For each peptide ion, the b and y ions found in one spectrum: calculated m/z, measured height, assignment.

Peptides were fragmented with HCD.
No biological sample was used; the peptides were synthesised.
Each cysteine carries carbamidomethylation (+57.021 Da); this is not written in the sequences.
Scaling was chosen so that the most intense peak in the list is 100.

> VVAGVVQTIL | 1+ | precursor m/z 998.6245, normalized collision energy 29
199.144; 7% b2
245.186; 2% y2
270.181; 4% b3
327.203; 81% b4
346.234; 4% y3
426.271; 100% b5
474.292; 9% y4
525.340; 28% b6
573.361; 3% y5
653.398; 11% b7
754.446; 11% b8
867.530; 3% b9

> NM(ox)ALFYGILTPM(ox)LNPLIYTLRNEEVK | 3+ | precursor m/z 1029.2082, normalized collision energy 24
262.086; 50% b2
333.123; 69% b3
446.207; 62% b4
593.275; 38% b5
756.339; 25% b6
813.360; 12% b7
926.444; 25% b8
973.524; 100% y16^2
1039.528; 12% b9
1080.590; 81% y18^2
1137.132; 19% y19^2
1140.576; 12% b10
1165.643; 94% y20^2
1247.175; 69% y21^2
1320.709; 69% y22^2
1377.251; 12% y23^2
1377.774; 25% y11
1412.770; 12% y24^2
1474.826; 6% y12

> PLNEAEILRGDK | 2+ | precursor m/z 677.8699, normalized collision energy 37
147.113; 11% y1
211.144; 46% b2
319.161; 6% y3
325.187; 36% b3
451.259; 3% y8^2
454.230; 17% b4
475.262; 12% y4
525.267; 6% b5
572.801; 9% y10^2
588.346; 17% y5
604.817; 2% b11^2
629.344; 9% y11^2
654.309; 5% b6
701.430; 32% y6
830.473; 41% y7
901.510; 71% y8
1030.553; 37% y9
1036.579; 2% b9
1144.596; 100% y10
1257.680; 31% y11

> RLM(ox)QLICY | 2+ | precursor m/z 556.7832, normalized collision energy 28
182.081; 28% y1
273.147; 4% b4^2
329.689; 14% b5^2
342.112; 67% y2
386.231; 3% b6^2
417.228; 3% b3
455.196; 3% y3
466.246; 1% b7^2
545.286; 16% b4
658.370; 35% b5
771.455; 100% b6
931.485; 22% b7

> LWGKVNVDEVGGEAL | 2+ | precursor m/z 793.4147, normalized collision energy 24
132.102; 13% y1
203.139; 54% y2
300.171; 55% b2
332.182; 8% y3
357.192; 6% b3
389.203; 9% y4
399.237; 1% b7^2
446.225; 38% y5
485.287; 10% b4
521.272; 19% b9^2
545.293; 26% y6
570.806; 15% b10^2
584.355; 24% b5
599.317; 13% b11^2
627.828; 20% b12^2
643.833; 2% y13^2
674.336; 9% y7
692.349; 100% b13^2
698.398; 18% b6
727.867; 64% b14^2
736.873; 17% y14^2
789.362; 17% y8
797.467; 53% b7
888.431; 5% y9
912.494; 18% b8
1002.474; 6% y10
1041.536; 40% b9
1101.542; 3% y11
1140.605; 78% b10
1197.626; 24% b11
1229.637; 4% y12
1254.648; 17% b12
1286.659; 55% y13
1383.690; 28% b13
1454.727; 5% b14
1472.738; 2% y14